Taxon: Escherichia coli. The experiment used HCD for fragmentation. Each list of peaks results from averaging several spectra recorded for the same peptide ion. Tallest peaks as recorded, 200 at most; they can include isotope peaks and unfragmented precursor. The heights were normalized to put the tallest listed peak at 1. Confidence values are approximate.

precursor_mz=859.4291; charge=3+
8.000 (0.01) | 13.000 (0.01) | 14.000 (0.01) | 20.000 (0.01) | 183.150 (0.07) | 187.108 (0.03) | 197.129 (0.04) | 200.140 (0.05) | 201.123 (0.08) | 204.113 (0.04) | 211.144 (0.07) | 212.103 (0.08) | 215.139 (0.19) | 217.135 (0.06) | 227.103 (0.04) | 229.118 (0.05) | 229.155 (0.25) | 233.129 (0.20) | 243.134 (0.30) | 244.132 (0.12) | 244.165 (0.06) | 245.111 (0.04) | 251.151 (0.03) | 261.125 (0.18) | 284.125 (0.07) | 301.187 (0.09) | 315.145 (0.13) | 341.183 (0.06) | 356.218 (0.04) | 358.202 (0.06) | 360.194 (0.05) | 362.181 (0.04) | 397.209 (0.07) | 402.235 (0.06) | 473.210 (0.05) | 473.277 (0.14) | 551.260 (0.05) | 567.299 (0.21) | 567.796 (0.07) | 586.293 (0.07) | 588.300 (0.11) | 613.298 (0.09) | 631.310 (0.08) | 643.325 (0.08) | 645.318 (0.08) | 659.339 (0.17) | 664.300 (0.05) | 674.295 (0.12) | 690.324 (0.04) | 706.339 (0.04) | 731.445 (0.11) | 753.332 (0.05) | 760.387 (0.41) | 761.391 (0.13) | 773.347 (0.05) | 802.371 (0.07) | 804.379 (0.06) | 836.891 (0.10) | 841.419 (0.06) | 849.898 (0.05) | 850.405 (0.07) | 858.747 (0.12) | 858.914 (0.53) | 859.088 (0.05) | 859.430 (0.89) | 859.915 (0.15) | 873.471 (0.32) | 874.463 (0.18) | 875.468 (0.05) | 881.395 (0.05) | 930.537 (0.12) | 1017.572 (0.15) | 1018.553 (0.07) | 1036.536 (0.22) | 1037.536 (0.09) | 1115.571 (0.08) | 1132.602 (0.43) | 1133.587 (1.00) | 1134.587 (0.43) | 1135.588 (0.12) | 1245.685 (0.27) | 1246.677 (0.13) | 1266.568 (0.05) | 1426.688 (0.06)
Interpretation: IE(co2)LSSAQQTDVNLPYITADATGPK
Confidence: near certain, 99%
Other candidates: nothing close
PTMs: carboxylation on E2; Elemental formula: C111H178N28O42
Annotated peaks: [(1133.587, "y11"), (859.430, "precursor+++"), (1134.587, "y11 13C"), (760.387, "y8"), (873.471, "y9"), (1036.536, "y10"), (567.299, "y11++"), (874.463, "y9 13C"), (659.339, "y7"), (473.277, "y5"), (761.391, "y8 13C"), (1135.588, "y11 13C2"), (588.300, "y6"), (301.187, "y3"), (1037.536, "y10 13C"), (1115.571, "y11-H2O"), (645.318, "b6"), (567.796, "y11++ 13C"), (244.165, "y2"), (1426.688, "b13-NH3"), (402.235, "y4"), (875.468, "y9 13C2")]